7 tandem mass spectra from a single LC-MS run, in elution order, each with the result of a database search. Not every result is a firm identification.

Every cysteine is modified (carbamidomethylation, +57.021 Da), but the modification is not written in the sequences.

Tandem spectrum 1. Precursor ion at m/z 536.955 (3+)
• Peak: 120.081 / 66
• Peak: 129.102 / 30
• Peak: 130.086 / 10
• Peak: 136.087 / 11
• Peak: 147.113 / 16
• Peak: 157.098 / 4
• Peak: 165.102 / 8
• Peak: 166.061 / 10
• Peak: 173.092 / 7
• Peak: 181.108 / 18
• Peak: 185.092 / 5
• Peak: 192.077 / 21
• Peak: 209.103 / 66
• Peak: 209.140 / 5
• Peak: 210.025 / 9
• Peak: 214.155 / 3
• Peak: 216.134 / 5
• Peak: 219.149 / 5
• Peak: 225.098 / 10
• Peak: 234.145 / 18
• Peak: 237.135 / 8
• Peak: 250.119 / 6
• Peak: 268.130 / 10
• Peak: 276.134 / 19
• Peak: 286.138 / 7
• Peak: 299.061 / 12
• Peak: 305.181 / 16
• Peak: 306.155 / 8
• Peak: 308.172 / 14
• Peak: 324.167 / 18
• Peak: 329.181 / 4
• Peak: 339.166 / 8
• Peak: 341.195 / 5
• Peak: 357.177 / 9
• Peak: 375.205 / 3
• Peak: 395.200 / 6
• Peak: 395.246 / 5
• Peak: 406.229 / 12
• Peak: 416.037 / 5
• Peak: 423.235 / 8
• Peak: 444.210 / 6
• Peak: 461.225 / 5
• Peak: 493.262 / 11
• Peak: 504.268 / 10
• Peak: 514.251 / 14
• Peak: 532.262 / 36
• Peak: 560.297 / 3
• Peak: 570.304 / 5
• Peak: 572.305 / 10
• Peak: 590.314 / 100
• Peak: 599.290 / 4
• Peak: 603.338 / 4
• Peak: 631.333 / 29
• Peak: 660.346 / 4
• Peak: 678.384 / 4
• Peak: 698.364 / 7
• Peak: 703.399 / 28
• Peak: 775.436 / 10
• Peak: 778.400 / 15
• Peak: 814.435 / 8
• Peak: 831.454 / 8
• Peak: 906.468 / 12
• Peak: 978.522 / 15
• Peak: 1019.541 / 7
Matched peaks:
| m/z | ion |
|---|---|
| 590.314 | y6 |
| 120.081 | imm F |
| 209.103 | b2 |
| 532.262 | b5 |
| 129.102 | y1-H2O |
| 631.333 | b6 |
| 703.399 | y7 |
| 276.134 | int FQ |
| 181.108 | a2 |
| 324.167 | int HVS |
| 234.145 | y2 |
| 147.113 | y1 |
| 305.181 | y3 |
| 978.522 | y9 |
| 778.400 | b7 |
| 514.251 | b5-H2O |
| 308.172 | b3 |
| 906.468 | b8 |
| 406.229 | y4 |
| 493.262 | y5 |
| 225.098 | int SH |
| 130.086 | y1-NH3 |
| 504.268 | a5 |
| 572.305 | y6-H2O |
| 268.130 | int PST-H2O |
| 357.177 | int PSTA |
| 237.135 | int HV |
| 814.435 | y8-NH3 |
| 423.235 | int VSHV |
| 831.454 | y8 |
| 306.155 | int HVS-H2O |
| 173.092 | int TA |
| 286.138 | int PST |
| 1019.541 | b9 |
| 395.200 | b4 |
| 444.210 | int PSTAS |
| 185.092 | int PS |
| 209.140 | int HV-CO |
| 216.134 | y2-H2O |
| 461.225 | int HVSH |
| 157.098 | int PS-CO |
| 603.338 | a6 |
| 375.205 | int VFQ |
Sequence: AHVSHVFQLPSTASK
Match probability: 99%

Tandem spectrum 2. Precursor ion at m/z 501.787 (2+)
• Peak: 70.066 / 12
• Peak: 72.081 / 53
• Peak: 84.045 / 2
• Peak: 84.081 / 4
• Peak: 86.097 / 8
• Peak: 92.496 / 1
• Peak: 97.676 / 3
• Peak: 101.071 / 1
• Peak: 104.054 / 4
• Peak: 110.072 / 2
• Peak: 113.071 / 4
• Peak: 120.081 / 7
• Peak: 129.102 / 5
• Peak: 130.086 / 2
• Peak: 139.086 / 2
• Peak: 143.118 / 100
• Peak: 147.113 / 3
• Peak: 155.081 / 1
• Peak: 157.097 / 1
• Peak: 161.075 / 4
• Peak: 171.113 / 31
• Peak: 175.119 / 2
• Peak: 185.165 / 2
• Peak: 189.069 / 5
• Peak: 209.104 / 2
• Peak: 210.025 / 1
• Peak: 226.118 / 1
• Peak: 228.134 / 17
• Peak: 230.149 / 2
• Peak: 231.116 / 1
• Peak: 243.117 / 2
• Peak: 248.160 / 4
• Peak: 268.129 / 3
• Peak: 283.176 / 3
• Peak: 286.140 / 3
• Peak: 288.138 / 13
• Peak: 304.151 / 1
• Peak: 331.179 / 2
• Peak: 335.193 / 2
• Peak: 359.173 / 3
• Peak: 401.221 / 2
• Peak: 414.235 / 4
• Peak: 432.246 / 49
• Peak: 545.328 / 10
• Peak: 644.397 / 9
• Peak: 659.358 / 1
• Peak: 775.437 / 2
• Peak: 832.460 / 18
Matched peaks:
| m/z | ion |
|---|---|
| 143.118 | a2 |
| 72.081 | imm V |
| 432.246 | y4 |
| 171.113 | b2 |
| 832.460 | y8 |
| 228.134 | b3 |
| 288.138 | int VGM |
| 70.066 | imm P |
| 545.328 | y5 |
| 644.397 | y6 |
| 86.097 | imm L/I |
| 189.069 | int GM |
| 129.102 | y1-H2O |
| 248.160 | y2 |
| 414.235 | y4-H2O |
| 104.054 | imm M |
| 84.081 | imm K-NH3 |
| 161.075 | int GM-CO |
| 268.129 | int PST-H2O |
| 147.113 | y1 |
| 286.140 | int PST |
| 359.173 | b4 |
| 335.193 | y3 |
| 401.221 | int GMVI |
| 775.437 | y7 |
| 130.086 | y1-NH3 |
| 331.179 | a4 |
| 230.149 | y2-H2O |
| 231.116 | int MV |
| 157.097 | int VG |
Sequence: AVGMVIPSTK
Match probability: 99%

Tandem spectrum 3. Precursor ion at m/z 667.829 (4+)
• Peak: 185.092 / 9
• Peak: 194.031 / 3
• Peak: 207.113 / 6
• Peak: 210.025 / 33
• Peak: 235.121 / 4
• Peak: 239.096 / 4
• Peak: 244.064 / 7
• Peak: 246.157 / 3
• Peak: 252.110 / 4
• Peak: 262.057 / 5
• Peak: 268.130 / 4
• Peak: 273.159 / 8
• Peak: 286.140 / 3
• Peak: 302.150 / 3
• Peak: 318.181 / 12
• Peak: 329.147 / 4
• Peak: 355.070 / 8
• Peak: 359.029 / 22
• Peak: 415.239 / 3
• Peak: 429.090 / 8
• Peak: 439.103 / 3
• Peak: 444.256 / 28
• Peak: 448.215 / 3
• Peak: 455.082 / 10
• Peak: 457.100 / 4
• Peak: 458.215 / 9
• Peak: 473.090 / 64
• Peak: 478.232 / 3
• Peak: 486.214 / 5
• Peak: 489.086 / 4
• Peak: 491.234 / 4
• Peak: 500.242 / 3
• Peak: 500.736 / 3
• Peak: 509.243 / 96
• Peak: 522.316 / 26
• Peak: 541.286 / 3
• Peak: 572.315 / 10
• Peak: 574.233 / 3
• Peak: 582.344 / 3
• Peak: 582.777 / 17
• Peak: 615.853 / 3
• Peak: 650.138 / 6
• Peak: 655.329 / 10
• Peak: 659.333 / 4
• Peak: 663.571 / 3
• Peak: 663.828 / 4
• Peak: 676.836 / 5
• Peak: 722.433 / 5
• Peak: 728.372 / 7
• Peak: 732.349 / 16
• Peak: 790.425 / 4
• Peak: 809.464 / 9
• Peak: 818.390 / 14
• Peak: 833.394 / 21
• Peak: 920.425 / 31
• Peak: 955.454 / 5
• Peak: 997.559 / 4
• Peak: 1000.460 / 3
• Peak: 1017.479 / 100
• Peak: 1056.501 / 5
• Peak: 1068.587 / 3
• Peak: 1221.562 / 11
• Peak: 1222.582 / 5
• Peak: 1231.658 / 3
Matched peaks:
| m/z | ion |
|---|---|
| 818.390 | y6 |
| 655.329 | y5 |
| 458.215 | a4 |
| 728.372 | y18^3 |
| 207.113 | a2 |
| 955.454 | y7 |
| 676.836 | b12^2 |
| 1056.501 | y8 |
| 486.214 | b4 |
| 491.234 | b8^2 |
| 663.828 | parent-NH3^4 M+1 |
| 541.286 | y4 |
| 663.571 | parent-NH3^4 |
| 478.232 | y7^2 |
Sequence: YANHPNRQSGVQFLTHYNTHQR
Match probability: 90%

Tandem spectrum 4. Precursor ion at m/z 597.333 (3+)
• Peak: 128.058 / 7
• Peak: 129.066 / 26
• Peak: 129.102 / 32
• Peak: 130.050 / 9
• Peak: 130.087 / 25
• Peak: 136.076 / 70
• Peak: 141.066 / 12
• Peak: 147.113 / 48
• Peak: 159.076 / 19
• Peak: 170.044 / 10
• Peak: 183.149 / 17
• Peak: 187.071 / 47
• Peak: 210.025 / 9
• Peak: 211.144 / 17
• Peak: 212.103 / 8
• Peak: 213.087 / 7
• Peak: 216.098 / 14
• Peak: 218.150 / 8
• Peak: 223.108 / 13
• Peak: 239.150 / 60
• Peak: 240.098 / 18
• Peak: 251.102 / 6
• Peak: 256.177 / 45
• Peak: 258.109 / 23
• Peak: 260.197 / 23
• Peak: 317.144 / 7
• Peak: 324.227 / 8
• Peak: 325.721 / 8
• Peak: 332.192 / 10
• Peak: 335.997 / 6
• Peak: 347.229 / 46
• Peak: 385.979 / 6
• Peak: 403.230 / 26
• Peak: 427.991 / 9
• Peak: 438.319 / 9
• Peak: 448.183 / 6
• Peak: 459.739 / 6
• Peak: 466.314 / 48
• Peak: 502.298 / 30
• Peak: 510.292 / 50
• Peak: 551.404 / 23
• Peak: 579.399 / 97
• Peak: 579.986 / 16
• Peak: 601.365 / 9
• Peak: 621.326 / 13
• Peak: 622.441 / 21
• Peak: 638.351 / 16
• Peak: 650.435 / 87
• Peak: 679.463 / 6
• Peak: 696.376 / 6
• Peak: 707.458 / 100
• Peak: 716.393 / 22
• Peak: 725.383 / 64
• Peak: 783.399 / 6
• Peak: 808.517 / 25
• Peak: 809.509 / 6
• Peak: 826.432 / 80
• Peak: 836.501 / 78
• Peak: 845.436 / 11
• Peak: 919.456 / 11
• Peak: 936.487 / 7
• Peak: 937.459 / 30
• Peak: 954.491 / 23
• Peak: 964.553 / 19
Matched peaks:
| m/z | ion |
|---|---|
| 707.458 | b7 |
| 579.399 | b5 |
| 650.435 | b6 |
| 826.432 | y7 |
| 836.501 | b8 |
| 136.076 | imm Y |
| 725.383 | y6 |
| 239.150 | b2-NH3 |
| 510.292 | y4 |
| 147.113 | y1 |
| 466.314 | b4 |
| 187.071 | int GE |
| 347.229 | y3 |
| 256.177 | b2 |
| 129.102 | y1-H2O |
| 937.459 | y8-NH3 |
| 129.066 | int AG |
| 130.087 | y1-NH3 |
| 551.404 | a5 |
| 258.109 | int EQ |
| 954.491 | y8 |
| 260.197 | y2 |
| 622.441 | a6 |
| 159.076 | int GE-CO |
| 964.553 | b9 |
| 240.098 | int EQ-H2O |
| 211.144 | int PL |
| 183.149 | int PL-CO |
| 638.351 | y5 |
| 216.098 | int SQ |
| 621.326 | y5-NH3 |
| 223.108 | int YS-CO |
| 438.319 | a4 |
| 324.227 | int PLL |
| 325.721 | b6^2 |
| 317.144 | int QTS |
| 936.487 | y8-H2O |
| 251.102 | int YS |
| 679.463 | a7 |
Sequence: VRPLLAGEQTSQYSLK
Match probability: 99%
Likely interfering peptide: KKFEYSYEDVVANAK (3+, m/z 597.64): y2 218.150, y3 332.192, y4 403.230, y5 502.298, y6 601.365, b5 696.376, y7 716.393, b6 783.399, y8 845.436

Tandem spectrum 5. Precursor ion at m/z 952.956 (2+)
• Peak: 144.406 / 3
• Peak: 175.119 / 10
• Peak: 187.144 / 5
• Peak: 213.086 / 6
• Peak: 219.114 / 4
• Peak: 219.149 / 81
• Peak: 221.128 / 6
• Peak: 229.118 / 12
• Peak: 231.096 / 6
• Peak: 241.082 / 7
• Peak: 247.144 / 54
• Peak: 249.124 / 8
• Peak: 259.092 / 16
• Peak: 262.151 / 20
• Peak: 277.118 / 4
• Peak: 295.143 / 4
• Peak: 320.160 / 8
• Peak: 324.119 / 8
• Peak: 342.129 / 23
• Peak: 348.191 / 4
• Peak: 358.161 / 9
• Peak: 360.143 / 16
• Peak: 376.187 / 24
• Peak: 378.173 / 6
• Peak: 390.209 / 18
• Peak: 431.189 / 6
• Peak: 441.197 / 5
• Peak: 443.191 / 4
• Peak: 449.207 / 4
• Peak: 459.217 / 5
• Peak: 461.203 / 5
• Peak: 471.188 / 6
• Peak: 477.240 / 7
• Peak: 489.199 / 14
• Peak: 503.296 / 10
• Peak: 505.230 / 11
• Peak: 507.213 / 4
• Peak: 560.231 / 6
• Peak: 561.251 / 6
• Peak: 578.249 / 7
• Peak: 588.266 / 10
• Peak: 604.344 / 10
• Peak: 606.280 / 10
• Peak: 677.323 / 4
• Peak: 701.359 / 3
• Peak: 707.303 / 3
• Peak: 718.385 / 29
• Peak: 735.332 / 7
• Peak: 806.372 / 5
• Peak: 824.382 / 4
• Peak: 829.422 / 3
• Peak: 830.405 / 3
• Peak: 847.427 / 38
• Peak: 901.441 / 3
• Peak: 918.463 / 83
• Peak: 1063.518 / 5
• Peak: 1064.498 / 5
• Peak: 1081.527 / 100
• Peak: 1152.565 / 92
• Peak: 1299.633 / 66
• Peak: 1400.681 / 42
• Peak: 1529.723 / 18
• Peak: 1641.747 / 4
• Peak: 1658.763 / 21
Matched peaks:
| m/z | ion |
|---|---|
| 1081.527 | y9 |
| 1152.565 | y10 |
| 918.463 | y8 |
| 219.149 | a2 |
| 1299.633 | y11 |
| 247.144 | b2 |
| 1400.681 | y12 |
| 847.427 | y7 |
| 718.385 | y6 |
| 376.187 | b3 |
| 342.129 | int EET-H2O |
| 1658.763 | y14 |
| 262.151 | y2 |
| 390.209 | y3 |
| 1529.723 | y13 |
| 360.143 | int EET |
| 259.092 | int EE |
| 229.118 | int VE |
| 505.230 | b4 |
| 503.296 | y4 |
| 588.266 | b5-H2O |
| 175.119 | y1 |
| 604.344 | y5 |
| 606.280 | b5 |
| 358.161 | int VEE |
| 249.124 | int TF |
| 320.160 | int TFA |
| 241.082 | int EE-H2O |
| 735.332 | b6-H2O |
| 231.096 | int ET |
| 213.086 | int ET-H2O |
| 221.128 | int TF-CO |
| 1063.518 | y9-H2O |
| 806.372 | b7-H2O |
| 1064.498 | y9-NH3 |
| 449.207 | int ETFA |
| 1641.747 | y14-NH3 |
| 219.114 | int FA |
| 824.382 | b7 |
| 348.191 | a3 |
| 701.359 | y6-NH3 |
| 829.422 | y7-H2O |
| 901.441 | y8-NH3 |
| 830.405 | y7-NH3 |
Sequence: FVEETFAYAENTLQSR
Match probability: 99%

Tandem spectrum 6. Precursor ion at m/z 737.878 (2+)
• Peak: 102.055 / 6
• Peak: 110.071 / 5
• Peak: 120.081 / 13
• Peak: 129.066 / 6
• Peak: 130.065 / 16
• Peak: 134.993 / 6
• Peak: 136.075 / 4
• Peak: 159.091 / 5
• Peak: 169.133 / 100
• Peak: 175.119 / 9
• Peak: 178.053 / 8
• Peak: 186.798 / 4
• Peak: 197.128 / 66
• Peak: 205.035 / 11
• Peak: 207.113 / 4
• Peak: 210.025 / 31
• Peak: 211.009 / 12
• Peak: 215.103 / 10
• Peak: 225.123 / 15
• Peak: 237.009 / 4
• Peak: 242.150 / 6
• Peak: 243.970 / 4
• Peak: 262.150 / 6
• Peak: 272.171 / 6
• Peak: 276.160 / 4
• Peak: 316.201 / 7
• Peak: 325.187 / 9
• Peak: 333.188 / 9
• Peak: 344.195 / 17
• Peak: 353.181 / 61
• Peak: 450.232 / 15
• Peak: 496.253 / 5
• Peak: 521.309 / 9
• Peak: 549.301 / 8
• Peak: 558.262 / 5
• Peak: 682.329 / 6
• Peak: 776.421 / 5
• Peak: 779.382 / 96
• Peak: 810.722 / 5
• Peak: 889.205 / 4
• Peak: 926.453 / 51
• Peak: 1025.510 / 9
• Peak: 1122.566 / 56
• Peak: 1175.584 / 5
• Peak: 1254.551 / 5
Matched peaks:
| m/z | ion |
|---|---|
| 779.382 | y6 |
| 197.128 | a2 |
| 353.181 | b3 |
| 1122.566 | y9 |
| 926.453 | y7 |
| 344.195 | int PVF |
| 450.232 | b4 |
| 225.123 | b2 |
| 120.081 | imm F |
| 333.188 | y3 |
| 1025.510 | y8 |
| 325.187 | a3 |
| 521.309 | a5 |
| 175.119 | y1 |
| 549.301 | b5 |
| 262.150 | y2 |
| 242.150 | int LQ |
| 682.329 | y5 |
| 496.253 | y4 |
| 159.091 | imm W |
| 207.113 | b2-H2O |
| 136.075 | imm Y |
Sequence: (pyro)-QLQPVFPWYASR
Match probability: 99%

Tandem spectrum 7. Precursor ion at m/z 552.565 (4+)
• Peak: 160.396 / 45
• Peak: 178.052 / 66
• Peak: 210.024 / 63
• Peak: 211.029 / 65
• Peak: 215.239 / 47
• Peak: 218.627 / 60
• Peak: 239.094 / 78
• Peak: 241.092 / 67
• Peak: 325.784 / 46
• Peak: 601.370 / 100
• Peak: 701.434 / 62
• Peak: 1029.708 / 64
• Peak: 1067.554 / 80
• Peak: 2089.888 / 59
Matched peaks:
| m/z | ion |
|---|---|
| 601.370 | y5 |
| 1067.554 | b10 |
Sequence: IVDRPQVDSGVLDLVLEAIR
Match probability: 60%
Runners-up: other (confidence 40%)

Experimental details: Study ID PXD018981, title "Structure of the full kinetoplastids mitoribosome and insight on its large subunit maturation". The study covers Leishmania tarentolae and Trypanosoma cruzi cruzi. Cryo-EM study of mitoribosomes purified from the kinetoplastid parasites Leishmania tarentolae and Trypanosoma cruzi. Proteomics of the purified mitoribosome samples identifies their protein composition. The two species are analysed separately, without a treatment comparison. Proteins were cut into peptides with trypsin. Fragmentation by HCD; spectra measured on Q Exactive.